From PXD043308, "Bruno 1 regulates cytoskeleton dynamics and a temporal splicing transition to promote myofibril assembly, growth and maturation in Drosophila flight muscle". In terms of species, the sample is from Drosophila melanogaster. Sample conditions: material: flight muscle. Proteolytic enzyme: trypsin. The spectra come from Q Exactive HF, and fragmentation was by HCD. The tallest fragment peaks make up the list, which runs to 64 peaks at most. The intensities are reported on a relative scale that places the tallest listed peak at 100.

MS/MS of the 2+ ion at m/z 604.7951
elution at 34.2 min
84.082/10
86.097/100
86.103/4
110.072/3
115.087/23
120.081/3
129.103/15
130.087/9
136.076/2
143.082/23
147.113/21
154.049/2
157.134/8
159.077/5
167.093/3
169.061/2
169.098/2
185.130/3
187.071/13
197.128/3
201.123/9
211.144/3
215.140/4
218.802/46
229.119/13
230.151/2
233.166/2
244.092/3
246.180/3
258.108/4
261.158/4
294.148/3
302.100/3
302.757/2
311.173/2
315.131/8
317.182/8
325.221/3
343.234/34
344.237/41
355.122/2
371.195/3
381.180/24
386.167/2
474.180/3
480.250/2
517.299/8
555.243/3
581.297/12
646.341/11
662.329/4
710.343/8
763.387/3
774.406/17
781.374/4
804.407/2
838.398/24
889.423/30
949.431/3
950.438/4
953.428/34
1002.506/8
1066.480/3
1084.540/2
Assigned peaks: 86.10 -> imm L/I | 953.43 -> y9 | 889.42 -> y9-CH4SO | 381.18 -> y3 | 838.40 -> y8 | 115.09 -> a2 | 143.08 -> b2 | 147.11 -> y1 | 774.41 -> y8-CH4SO | 129.10 -> y1-H2O | 229.12 -> internal ID | 581.30 -> y5 | 646.34 -> y6-CH4SO | 84.08 -> imm K-NH3 | 130.09 -> y1-NH3 | 201.12 -> internal TV | 710.34 -> y6 | 157.13 -> internal AI-CO | 517.30 -> y5-CH4SO | 317.18 -> y3-CH4SO | 1002.51 -> y10-CH4SO | 781.37 -> y7 | 258.11 -> internal GAE | 371.20 -> b4 | 244.09 -> internal DGA | 185.13 -> internal AI | 294.15 -> y2 | 480.25 -> y4 | 230.15 -> y2-CH4SO
Assignment: AAIDGAETVSM[+15.9949]K - 0.99
Chemical formula: C49H85N13O20S
Monoisotopic mass: 1207.5755 Da
Precursor error: +0.2 ppm
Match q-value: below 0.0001
Protein match: ATP-dependent zinc metalloprotease YME1L (YME1L, F3YDF1)
Measured neutral mass: 1207.576 Da